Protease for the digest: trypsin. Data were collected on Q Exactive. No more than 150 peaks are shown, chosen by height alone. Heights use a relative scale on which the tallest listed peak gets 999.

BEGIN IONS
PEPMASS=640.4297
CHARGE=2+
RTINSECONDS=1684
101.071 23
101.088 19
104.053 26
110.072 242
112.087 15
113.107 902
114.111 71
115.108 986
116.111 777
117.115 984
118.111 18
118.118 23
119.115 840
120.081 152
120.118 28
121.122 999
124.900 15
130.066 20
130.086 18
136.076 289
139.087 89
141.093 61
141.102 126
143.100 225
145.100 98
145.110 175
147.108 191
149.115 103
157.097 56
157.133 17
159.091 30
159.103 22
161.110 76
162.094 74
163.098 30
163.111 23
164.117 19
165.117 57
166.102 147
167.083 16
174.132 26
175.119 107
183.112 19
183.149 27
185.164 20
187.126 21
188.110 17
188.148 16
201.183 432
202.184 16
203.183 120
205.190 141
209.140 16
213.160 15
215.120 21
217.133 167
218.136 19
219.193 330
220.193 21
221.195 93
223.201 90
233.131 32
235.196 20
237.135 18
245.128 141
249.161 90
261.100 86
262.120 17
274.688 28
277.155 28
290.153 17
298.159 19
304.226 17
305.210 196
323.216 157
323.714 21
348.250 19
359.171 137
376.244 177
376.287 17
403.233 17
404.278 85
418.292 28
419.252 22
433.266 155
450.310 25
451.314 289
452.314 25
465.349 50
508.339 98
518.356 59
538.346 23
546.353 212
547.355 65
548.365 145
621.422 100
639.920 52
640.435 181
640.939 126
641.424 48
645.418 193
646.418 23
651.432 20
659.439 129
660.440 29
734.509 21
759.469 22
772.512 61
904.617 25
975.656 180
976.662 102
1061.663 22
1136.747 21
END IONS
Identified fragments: 451.314 y1 +K(+304.21), 508.339 y2 +G, 621.422 y3 +L, 734.509 y4 +L, 904.617 y6 +GL, 376.244 b1 +(+304.21)-A, 433.266 b2 +G, 546.353 b3 +L, 659.439 b4 +L, 772.512 b5 +L, 348.250 a1, 518.356 a3, 305.210 tag ion, 113.107 reporter, 114.111 reporter, 115.108 reporter, 116.111 reporter, 117.115 reporter, 118.111 reporter, 118.118 reporter, 119.115 reporter, 120.118 reporter, 121.122 reporter, 452.314 y1 M+1, 547.355 b3 M+1, 660.440 b4 M+1
Putative IDs: {"(+304.21)-AGLLLGK(+304.21)": 0.30, "(+304.21)-AGILIGK(+304.21)": 0.30, "(+304.21)-AGLIIGK(+304.21)": 0.30}
These differ only by I and L, which have the same mass.